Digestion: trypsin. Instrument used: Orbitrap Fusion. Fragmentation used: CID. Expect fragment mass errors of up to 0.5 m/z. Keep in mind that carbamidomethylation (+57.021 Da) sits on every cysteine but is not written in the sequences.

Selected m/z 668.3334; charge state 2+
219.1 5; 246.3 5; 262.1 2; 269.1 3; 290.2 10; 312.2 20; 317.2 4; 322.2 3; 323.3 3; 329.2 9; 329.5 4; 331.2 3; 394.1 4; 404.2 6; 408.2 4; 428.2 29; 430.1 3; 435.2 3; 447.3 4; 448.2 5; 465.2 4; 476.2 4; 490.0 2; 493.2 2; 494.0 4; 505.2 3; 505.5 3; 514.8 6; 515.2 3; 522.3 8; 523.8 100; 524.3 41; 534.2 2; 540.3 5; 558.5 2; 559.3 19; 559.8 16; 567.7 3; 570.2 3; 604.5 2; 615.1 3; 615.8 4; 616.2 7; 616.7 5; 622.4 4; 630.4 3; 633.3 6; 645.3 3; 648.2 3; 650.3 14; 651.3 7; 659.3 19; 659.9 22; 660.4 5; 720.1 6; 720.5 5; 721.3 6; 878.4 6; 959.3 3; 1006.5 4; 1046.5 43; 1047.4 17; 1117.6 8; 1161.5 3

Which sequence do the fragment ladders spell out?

The precursor at m/z 668.3334 with charge 2+ has a neutral mass of 1334.652 Da.

Reading the y ions from the C-terminus, with water plus a proton (19.018) as the start:
y2 246.3: +227.3 = perhaps A + R, or K/Q + V, or L/I + N (order unknown)
y3 317.2: +70.9 = A
y4 404.2: +87.0 = S
y5 505.2: +101.0 = T
y6 633.3: +128.1 = K/Q
y7 720.5: +87.2 = S
y? 1046.5: +326.0 = a mass that would fit Y + Y
y? 1117.6: +71.1 = A
MH+ minus the last y ion: 218.1 = perhaps A + F, or A + M(+15.99), or M + S (order unknown)

b-ion series, N-terminus onward, starting at 1.007 (a proton):
b2 219.1: +218.1 = perhaps A + F, or A + M(+15.99), or M + S (order unknown)
b3 290.2: +71.1 = A
b? 1161.5: +871.3 = unidentified residues
Last b ion to MH+ minus water: 156.1 = R

Between the cleavages of b 1161.5 and y 246.3, by the precursor mass: 71.1 = A

Together the steps give [218.1 Da]A[326.0 Da]S(K/Q)TSAAR, with each open stretch written as its mass.

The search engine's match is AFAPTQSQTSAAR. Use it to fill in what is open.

Gap 218.1 -> AF (218.106)
Gap 326.0 -> PTQ (326.159)
Peptide mass: 1334.658 Da (calculated).

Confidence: 99%
Explained peaks: 219.1 b2, 246.3 y2, 262.1 a3, 290.2 b3, 317.2 y3, 404.2 y4, 505.2 y5, 523.8 y10^2, 559.3 y11^2, 633.3 y6, 659.3 precursor-18^2, 720.5 y7, 1046.5 y10, 1047.4 y10 iso1, 1117.6 y11, 1161.5 b12